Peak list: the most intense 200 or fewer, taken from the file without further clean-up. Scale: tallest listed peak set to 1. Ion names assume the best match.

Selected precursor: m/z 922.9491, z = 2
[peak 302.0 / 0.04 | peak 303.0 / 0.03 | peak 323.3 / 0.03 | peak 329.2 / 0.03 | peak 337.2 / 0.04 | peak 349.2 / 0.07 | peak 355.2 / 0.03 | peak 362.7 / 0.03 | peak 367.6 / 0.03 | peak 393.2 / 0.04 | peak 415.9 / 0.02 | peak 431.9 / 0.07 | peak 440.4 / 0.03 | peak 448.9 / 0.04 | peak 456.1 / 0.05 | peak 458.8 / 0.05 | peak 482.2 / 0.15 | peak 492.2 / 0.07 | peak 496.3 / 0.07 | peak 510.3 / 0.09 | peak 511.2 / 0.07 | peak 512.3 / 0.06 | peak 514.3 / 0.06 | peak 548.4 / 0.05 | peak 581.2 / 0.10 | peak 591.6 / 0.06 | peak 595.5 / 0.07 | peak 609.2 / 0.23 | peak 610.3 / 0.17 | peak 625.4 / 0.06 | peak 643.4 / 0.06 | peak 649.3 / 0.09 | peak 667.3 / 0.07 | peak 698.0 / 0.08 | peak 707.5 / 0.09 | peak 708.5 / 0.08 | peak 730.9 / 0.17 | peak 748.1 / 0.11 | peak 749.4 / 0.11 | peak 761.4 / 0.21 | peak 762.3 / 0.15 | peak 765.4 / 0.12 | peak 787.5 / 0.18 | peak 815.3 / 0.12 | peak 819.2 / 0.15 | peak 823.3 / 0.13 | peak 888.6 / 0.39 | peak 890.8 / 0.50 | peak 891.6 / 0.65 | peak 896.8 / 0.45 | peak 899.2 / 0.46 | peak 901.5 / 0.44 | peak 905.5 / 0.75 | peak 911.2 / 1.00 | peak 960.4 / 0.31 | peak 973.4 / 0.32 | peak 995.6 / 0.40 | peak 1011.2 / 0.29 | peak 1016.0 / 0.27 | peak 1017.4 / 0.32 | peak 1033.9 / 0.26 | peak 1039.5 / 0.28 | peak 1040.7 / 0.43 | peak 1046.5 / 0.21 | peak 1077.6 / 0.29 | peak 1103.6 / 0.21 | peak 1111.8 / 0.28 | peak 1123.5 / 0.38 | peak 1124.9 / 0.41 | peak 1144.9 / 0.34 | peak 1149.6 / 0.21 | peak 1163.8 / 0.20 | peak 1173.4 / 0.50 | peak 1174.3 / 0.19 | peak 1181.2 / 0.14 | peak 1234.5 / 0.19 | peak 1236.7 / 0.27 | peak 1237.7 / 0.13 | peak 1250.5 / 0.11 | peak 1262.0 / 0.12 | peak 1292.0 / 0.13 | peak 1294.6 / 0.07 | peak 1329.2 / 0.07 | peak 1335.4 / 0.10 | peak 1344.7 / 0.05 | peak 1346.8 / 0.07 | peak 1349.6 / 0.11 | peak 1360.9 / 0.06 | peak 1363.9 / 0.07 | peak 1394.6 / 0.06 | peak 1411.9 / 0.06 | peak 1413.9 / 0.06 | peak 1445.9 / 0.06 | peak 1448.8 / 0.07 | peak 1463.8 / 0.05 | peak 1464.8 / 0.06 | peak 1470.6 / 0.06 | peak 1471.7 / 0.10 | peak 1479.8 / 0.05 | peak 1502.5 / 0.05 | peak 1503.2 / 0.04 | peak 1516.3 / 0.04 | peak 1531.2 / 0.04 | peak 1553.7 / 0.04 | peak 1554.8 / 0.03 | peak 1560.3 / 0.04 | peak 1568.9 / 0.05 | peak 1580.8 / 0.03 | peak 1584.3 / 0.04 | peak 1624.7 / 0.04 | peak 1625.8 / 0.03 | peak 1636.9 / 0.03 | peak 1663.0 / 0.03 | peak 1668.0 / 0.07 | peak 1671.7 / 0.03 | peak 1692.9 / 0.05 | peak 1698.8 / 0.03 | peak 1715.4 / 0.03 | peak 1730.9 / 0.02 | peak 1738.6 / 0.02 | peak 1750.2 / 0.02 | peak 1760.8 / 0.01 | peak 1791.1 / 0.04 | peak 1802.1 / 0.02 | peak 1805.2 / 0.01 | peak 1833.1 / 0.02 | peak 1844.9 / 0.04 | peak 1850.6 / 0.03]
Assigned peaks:
349.2	y3
496.3	y4
823.3	y7
960.4	y8
1123.5	y9
1236.7	y10
761.4	y12^2
1636.9	y13
819.2	y13^2
510.3	b4
609.2	b5
1250.5	b10
1349.6	b11
1698.8	b14
492.2	b4-H2O
1580.8	b13-NH3
482.2	a4
581.2	a5
1237.7	y10 iso1
Sequence: [Gln->pyro-Glu]-QPDWVIYHDLVM[Oxidation]TTK (0.90)
Calculated monoisotopic mass: 1843.8815 Da
Mass error: +1.2 ppm
Share of listed intensity explained: 15%
Backbone bonds with an ion: 11 of 14
Observed mass: 1843.884 Da
Order taken from the database: Q1-P2, D9-L10

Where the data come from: Sample: Arabidopsis thaliana. Proteins were cut into peptides with trypsin. The instrument in this experiment was LTQ Orbitrap Velos. Fragment masses are of low resolution, good to about 0.5 m/z.